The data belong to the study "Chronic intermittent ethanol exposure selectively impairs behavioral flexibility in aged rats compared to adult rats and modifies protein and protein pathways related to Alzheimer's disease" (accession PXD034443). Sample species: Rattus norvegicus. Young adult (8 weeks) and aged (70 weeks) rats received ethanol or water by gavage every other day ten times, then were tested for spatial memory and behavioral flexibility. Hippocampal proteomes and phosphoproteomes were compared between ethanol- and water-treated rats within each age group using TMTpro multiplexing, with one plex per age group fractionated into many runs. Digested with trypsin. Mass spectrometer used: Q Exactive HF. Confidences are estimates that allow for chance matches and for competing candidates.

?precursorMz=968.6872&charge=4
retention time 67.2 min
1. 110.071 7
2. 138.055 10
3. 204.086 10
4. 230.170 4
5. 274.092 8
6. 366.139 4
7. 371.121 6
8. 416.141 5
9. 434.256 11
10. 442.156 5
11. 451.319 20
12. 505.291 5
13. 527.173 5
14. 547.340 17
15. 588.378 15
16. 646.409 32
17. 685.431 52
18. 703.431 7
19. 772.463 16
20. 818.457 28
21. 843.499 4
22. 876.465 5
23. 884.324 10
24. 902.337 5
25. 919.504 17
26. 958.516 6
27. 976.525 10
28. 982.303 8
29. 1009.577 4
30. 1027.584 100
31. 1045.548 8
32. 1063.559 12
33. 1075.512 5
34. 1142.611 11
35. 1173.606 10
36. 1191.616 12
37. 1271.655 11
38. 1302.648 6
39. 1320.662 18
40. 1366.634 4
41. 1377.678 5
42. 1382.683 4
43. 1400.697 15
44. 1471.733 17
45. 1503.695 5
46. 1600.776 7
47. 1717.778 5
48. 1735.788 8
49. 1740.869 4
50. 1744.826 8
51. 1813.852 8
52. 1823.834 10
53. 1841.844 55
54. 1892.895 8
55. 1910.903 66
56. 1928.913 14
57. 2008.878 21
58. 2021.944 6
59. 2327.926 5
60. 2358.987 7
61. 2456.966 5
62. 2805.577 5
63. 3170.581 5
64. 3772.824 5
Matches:
  [TMTpro]-ELVGDTGSQEGDNEQPS[Phospho]GSEAEEDPSASPHK[TMTpro]	favoured, 80%
  [TMTpro]-ELVGDTGSQEGDNEQPSGS[Phospho]EAEEDPSASPHK[TMTpro]	outside chance, 15%
Precursor neutral mass: 3870.720 Da
Ions assigned for the leading candidate:
ion	m/z
y(1)	451.319
y(2)	588.378
y(3)	685.431
y(4)	772.463
y(5)	843.499
y(7)	1027.584
y(8)	1142.611
y(9)	1271.655
y(10)	1400.697
y(11)	1471.733
y(12)	1600.776
y(14)	1744.826
y(16)	2008.878
b(1)	434.256
b(2)	547.340
b(3)	646.409
b(4)	703.431
b(5)	818.457
b(6)	919.504
b(7)	976.525
b(8)	1063.559
b(9)	1191.616
b(10)	1320.662
b(11)	1377.678
b(14)	1735.788
y(7)-H2O	1009.577
y(7)-H2O++	505.291
y(10)-H2O	1382.683
y(15)-H3PO4	1813.852
y(16)-H3PO4	1910.903
b(7)-H2O	958.516
b(8)-H2O	1045.548
b(9)-H2O	1173.606
b(10)-H2O	1302.648
b(14)-H2O	1717.778
EGDN internal	416.141
imm(H)	110.071